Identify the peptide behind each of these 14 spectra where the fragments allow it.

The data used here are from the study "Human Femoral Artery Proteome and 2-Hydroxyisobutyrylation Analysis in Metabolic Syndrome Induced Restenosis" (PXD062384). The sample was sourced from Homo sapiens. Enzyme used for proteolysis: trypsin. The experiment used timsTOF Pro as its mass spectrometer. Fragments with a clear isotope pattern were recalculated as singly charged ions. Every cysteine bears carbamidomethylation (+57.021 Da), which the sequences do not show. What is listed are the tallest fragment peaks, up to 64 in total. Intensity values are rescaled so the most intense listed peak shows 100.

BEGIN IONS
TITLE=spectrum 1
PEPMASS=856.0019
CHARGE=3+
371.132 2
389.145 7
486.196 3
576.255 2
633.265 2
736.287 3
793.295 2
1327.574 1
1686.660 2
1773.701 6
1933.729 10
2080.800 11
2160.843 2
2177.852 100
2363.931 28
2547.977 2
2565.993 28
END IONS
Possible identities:
1) SDWPFCSDEDWNYKCPSGCR 90%
Molecular formula: C109H148N30O37S3; Protein: Fibrinogen alpha chain (FGA, P02671); Species: Homo sapiens; Residues whose order the peaks leave open: S1-D2, D8-D10, W11-K14, P16-R20
Interpreted peaks: 371.132 = b3-H2O | 389.145 = b3 | 486.196 = b4 | 576.255 = y5 | 633.265 = b5 | 736.287 = y6 | 793.295 = b6 | 1327.574 = y10 | 1686.660 = y13 | 1773.701 = y14 | 1933.729 = y15 | 2080.800 = y16 | 2160.843 = y17-NH3 | 2177.852 = y17 | 2363.931 = y18 | 2565.993 = precursor

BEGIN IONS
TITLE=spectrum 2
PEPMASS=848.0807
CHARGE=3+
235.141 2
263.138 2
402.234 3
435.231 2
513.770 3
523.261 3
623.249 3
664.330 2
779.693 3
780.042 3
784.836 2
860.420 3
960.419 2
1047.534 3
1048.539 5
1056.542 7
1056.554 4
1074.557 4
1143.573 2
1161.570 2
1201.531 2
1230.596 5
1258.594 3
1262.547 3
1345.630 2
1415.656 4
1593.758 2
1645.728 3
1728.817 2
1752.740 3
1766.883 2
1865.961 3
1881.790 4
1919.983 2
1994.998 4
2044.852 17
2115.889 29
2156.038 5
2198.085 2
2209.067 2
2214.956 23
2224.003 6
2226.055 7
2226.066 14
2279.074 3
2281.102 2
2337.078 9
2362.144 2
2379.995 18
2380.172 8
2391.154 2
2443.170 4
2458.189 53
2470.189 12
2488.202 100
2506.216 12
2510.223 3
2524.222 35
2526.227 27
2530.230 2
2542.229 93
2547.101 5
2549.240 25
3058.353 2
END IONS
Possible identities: unidentified

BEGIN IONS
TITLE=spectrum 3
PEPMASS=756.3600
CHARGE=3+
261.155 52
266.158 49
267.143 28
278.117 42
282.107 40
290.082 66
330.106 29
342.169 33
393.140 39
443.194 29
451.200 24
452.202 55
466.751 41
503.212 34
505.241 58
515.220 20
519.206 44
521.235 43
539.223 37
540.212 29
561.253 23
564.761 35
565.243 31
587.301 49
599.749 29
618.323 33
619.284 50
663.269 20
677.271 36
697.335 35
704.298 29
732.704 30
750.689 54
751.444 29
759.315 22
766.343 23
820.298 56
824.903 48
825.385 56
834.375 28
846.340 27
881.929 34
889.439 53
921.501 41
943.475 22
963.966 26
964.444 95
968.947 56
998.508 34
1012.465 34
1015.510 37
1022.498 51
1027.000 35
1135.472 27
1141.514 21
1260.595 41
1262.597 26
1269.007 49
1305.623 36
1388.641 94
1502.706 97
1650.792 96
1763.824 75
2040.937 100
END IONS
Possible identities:
1) NLNYNFLENMALENHGFAR 85%
2) anything else 15%
Molecular formula: C100H147N29O30S; Protein: Inter-alpha-trypsin inhibitor heavy chain H3 (ITIH3, Q06033); Species: Homo sapiens; Residues whose order the peaks leave open: N1-Y4, E8-A11, L12-N14, H15-R19
Interpreted peaks: 505.241 = b4 | 564.761 = y10-NH3 2+ | 587.301 = y5 | 619.284 = b5 | 750.689 = precursor-NH3 3+ | 766.343 = b6 | 824.903 = y14 2+ | 881.929 = y15 2+ | 943.475 = y8 | 1388.641 = y12

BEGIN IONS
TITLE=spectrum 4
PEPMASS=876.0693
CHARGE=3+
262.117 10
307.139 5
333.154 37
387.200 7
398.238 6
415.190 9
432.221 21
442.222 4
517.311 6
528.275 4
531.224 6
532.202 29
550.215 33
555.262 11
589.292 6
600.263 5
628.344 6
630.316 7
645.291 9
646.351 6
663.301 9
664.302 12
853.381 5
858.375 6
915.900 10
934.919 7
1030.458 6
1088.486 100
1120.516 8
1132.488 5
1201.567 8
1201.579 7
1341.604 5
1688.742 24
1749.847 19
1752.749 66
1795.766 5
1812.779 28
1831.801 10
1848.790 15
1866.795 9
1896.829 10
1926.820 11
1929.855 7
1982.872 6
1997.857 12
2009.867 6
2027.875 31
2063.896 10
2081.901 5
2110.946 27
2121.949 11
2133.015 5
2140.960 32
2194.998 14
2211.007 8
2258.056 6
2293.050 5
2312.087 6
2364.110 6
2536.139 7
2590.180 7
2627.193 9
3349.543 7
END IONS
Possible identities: no confident match

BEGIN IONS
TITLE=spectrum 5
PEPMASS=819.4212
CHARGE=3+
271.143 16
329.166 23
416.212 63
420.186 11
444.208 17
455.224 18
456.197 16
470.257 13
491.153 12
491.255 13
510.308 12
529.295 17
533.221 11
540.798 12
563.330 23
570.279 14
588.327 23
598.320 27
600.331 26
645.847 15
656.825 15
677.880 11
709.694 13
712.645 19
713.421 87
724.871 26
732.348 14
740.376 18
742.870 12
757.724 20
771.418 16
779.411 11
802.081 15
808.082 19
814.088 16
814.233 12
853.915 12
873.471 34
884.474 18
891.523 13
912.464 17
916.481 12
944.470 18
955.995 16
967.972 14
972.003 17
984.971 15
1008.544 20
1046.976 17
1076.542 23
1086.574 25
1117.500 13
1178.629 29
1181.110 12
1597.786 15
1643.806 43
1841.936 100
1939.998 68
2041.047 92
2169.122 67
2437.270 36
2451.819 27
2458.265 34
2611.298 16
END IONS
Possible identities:
1) TSVQTVVVGHAVEFECLALGDPK 35%
2) anything else 65%
Interpreted peaks: 416.212 = b4 | 529.295 = y5 | 598.320 = b6-H2O | 600.331 = y6 | 645.847 = b13-NH3 2+ | 713.421 = y7 | 724.871 = y13 2+ | 912.464 = y17-NH3 2+ | 1008.544 = b10 | 1076.542 = y20-NH3 2+ | 1939.998 = y18 | 2041.047 = b19 | 2169.122 = y20

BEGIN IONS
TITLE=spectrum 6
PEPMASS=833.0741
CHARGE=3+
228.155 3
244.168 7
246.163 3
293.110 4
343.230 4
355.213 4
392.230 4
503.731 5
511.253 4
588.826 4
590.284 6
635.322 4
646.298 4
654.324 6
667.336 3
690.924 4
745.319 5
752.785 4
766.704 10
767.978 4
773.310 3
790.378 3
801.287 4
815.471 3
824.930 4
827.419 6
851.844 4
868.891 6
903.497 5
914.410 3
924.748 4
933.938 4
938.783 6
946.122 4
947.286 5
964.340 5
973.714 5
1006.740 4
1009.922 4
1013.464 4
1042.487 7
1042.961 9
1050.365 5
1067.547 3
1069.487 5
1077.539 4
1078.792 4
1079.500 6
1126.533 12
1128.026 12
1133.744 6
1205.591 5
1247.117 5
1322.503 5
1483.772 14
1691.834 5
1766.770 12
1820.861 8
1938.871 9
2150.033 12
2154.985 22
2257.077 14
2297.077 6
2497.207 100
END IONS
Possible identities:
1) SLFTDLEAENDVLHCVAFAVPK, carrying a sodium ion in place of a proton (+21.982 Da) at an undetermined site 40%
2) anything else 60%
Interpreted peaks: 244.168 = y2 | 343.230 = y3 | 1042.487 = b18 2+ | 1069.487 = b19-NH3 2+ | 1205.591 = y21 2+ | 1691.834 = y15 | 1766.770 = b15 | 1820.861 = y16 | 2150.033 = y19 | 2154.985 = b19 | 2297.077 = y20 | 2497.207 = precursor

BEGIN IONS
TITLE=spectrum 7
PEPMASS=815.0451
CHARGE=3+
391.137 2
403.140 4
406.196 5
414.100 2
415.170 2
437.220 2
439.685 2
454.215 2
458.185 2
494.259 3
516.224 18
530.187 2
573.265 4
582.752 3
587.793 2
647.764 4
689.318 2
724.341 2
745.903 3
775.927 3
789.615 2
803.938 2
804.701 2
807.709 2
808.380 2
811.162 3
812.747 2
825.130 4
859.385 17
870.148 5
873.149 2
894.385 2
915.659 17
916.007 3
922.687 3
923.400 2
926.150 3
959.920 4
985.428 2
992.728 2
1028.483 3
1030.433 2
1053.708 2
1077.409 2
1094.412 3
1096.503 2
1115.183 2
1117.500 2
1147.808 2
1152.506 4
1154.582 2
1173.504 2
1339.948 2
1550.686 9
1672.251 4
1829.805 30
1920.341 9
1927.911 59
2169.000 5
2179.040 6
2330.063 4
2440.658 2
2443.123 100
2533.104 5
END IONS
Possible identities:
1) LCNQPLPAN[Deamidated]GGKPCQGSDLEMR 25%
2) anything else 75%
Interpreted peaks: 403.140 = CNQ internal | 494.259 = PLPAN[Deamidated] internal | 516.224 = b4 | 689.318 = y12 2+ | 859.385 = y16 2+ | 1028.483 = y19 2+ | 1927.911 = y18 | 2330.063 = y21 | 2443.123 = precursor

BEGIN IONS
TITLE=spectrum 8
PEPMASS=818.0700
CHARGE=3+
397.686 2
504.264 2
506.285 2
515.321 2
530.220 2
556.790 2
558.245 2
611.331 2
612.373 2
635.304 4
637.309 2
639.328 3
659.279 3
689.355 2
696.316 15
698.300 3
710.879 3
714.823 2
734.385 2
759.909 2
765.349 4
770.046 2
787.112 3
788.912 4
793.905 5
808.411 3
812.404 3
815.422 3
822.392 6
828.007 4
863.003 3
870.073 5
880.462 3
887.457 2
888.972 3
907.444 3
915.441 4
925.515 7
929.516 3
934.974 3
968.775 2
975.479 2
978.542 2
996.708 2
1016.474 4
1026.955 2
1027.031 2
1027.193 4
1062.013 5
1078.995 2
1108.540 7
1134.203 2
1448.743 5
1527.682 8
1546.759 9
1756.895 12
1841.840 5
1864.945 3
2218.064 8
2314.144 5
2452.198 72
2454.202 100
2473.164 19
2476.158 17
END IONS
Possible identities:
1) HVLACDPLPHEEEPSEVPQLR 60%
2) anything else 40%
Interpreted peaks: 612.373 = y5 | 635.304 = b11 2+ | 696.316 = b6 | 812.404 = precursor-NH3 3+ | 925.515 = y8 | 1016.474 = y17 2+ | 1108.540 = y19 2+ | 1527.682 = b13 | 1546.759 = y13 | 1756.895 = y15 | 2452.198 = precursor

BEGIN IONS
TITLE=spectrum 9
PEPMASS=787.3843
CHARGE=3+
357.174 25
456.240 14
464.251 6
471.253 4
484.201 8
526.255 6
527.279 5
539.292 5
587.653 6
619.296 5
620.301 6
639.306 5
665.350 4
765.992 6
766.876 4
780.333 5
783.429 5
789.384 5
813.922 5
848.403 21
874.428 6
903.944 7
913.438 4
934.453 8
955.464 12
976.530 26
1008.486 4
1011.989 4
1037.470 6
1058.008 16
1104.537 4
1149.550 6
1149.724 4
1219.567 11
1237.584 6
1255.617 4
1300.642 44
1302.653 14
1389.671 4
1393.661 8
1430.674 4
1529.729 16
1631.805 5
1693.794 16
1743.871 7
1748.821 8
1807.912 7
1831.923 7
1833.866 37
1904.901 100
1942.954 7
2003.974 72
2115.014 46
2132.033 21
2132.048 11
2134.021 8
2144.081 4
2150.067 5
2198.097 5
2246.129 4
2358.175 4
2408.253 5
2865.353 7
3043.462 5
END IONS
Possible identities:
1) DIQVASN[Deamidated]EILRDPCFHPGYK 60%
2) anything else 40%
Interpreted peaks: 357.174 = b3 | 456.240 = b4 | 464.251 = y4 | 527.279 = b5 | 1058.008 = y18-NH3 2+ | 1389.671 = y11 | 1631.805 = y13 | 1833.866 = y15 | 1904.901 = y16 | 2003.974 = y17 | 2115.014 = y18-NH3 | 2132.033 = y18

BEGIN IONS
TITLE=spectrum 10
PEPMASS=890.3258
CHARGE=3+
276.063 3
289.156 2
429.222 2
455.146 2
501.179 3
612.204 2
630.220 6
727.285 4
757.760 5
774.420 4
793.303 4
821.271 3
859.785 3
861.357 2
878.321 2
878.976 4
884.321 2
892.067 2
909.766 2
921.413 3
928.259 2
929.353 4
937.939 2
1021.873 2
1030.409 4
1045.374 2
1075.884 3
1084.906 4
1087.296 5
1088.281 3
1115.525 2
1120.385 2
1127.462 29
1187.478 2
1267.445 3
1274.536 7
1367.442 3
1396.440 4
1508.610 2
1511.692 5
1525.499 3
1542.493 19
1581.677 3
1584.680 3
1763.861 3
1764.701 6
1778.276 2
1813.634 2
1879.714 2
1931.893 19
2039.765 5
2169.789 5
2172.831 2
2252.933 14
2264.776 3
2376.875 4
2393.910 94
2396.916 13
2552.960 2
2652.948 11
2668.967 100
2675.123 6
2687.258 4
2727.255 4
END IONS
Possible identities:
1) DCPQECDCPPNFPTAMYCDNR plus a sodium ion in place of a proton (+21.982 Da), site not determined 90%
Protein: Fibromodulin (FMOD, Q06828); Species: Homo sapiens
Interpreted peaks: 276.063 = b2 | 455.146 = MYC internal | 501.179 = b4 | 612.204 = b5-H2O | 630.220 = b5 | 727.285 = y5 | 884.321 = precursor-H2O 3+ | 929.353 = y7 | 1030.409 = y8 | 1075.884 = y17-H2O 2+ | 1084.906 = y17 2+ | 1087.296 = b8 | 1127.462 = y9 | 1274.536 = y10 | 1525.499 = b12-NH3 | 1542.493 = b12 | 1879.714 = y15 | 2039.765 = y16 | 2376.875 = y19-NH3 | 2393.910 = y19 | 2668.967 = precursor

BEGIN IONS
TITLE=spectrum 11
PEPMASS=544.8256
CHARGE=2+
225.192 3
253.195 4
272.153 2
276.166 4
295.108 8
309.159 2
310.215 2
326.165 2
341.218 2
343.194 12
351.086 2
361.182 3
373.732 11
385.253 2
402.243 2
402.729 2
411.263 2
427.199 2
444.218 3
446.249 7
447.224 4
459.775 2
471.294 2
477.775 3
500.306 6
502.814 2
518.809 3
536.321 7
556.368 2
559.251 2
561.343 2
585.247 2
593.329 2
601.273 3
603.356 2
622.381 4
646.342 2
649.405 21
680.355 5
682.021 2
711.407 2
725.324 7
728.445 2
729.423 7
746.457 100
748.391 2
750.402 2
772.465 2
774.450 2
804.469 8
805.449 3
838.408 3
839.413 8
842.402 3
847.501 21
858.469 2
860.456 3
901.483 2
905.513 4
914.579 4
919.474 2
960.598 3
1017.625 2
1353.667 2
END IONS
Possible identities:
1) AGITPLFLTR 99%
Molecular formula: C51H85N13O13; Protein: Collagen alpha-3(VI) chain (COL6A3, P12111); Species: Homo sapiens; Residues whose order the peaks leave open: F7-L8, T9-R10
Interpreted peaks: 276.166 = y2 | 343.194 = b4 | 373.732 = y6 2+ | 471.294 = PLFL internal | 500.306 = y9-H2O 2+ | 536.321 = y4 | 649.405 = y5 | 728.445 = y6-H2O | 729.423 = y6-NH3 | 746.457 = y6 | 847.501 = y7 | 960.598 = y8 | 1017.625 = y9

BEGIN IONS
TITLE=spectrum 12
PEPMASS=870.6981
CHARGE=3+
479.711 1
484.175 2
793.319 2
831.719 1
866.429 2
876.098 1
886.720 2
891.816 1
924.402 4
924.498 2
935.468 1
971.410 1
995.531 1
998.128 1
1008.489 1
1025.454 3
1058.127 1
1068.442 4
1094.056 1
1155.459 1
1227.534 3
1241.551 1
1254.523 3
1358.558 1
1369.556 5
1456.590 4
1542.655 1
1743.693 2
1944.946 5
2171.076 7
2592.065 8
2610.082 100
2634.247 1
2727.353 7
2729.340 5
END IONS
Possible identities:
1) SGSHDGHINYWDSETGENDSFAGK 90%
Molecular formula: C110H152N32O43; Protein: WD repeat-containing protein 1 (WDR1, O75083); Species: Homo sapiens; Residues whose order the peaks leave open: S1-D5, G6-Y10, E17-K24
Interpreted peaks: 484.175 = b5 | 793.319 = b14 2+ | 924.402 = y9 | 1025.454 = y10 | 1068.442 = b10 | 1241.551 = y12 | 1254.523 = b11 | 1369.556 = b12 | 1456.590 = b13 | 1542.655 = y14 | 1743.693 = b16 | 2610.082 = precursor

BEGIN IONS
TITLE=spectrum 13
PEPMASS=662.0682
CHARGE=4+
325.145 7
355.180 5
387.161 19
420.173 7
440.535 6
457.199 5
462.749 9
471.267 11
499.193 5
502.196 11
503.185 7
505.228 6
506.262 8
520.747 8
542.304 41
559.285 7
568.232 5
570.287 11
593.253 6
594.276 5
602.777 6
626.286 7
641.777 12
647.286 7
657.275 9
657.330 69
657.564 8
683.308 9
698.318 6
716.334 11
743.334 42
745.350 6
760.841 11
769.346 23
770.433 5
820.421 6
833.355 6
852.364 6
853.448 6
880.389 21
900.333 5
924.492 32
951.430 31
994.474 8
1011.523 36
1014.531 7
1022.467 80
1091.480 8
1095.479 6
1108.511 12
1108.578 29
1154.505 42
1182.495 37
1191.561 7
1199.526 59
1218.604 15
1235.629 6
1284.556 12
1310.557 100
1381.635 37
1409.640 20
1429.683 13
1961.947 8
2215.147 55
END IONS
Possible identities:
1) RDDDGALHAACQVQPSAT[Dehydrated]LDAAQPR 85%
2) anything else 15%
Molecular formula: C108H173N37O39S; Protein: Extracellular superoxide dismutase [Cu-Zn] (SOD3, P08294); Species: Homo sapiens; Residues whose order the peaks leave open: R1-D3, G5-L7, T18-L19, A22-R25
Interpreted peaks: 387.161 = b3 | 462.749 = y9 2+ | 471.267 = y4 | 502.196 = b4 | 506.262 = y10 2+ | 542.304 = y5 | 657.330 = y6 | 657.564 = precursor-H2O 4+ | 743.334 = b7 | 760.841 = b14-NH3 2+ | 769.346 = b14 2+ | 853.448 = y8 | 880.389 = b8 | 924.492 = y9 | 951.430 = b9 | 994.474 = a10 | 1011.523 = y10 | 1022.467 = b10 | 1108.578 = y11 | 1154.505 = a11 | 1182.495 = b11 | 1310.557 = b12 | 1381.635 = a13 | 1409.640 = b13

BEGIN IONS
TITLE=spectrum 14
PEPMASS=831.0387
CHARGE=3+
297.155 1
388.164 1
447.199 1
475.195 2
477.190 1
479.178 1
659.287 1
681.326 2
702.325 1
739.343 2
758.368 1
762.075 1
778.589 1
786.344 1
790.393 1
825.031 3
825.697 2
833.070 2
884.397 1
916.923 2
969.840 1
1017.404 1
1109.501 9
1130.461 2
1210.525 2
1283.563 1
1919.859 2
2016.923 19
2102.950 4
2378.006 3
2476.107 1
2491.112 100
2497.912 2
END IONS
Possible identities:
1) LCNSPSPQMN[Deamidated]GKPCEGEARETK 85%
2) anything else 15%
Molecular formula: C99H163N31O38S3; Protein: Thrombospondin-1 (THBS1, P07996); Species: Homo sapiens; Residues whose order the peaks leave open: P7-Q8, M9-N10, G11-E15, G16-K22
Interpreted peaks: 388.164 = b3 | 447.199 = a4 | 475.195 = b4 | 659.287 = b6 | 681.326 = y12 2+ | 790.393 = y7 | 825.031 = precursor-H2O 3+ | 884.397 = b8 | 916.923 = y16 2+ | 1109.501 = y20 2+ | 1130.461 = b10 | 1919.859 = y17 | 2016.923 = y18 | 2378.006 = y21 | 2491.112 = precursor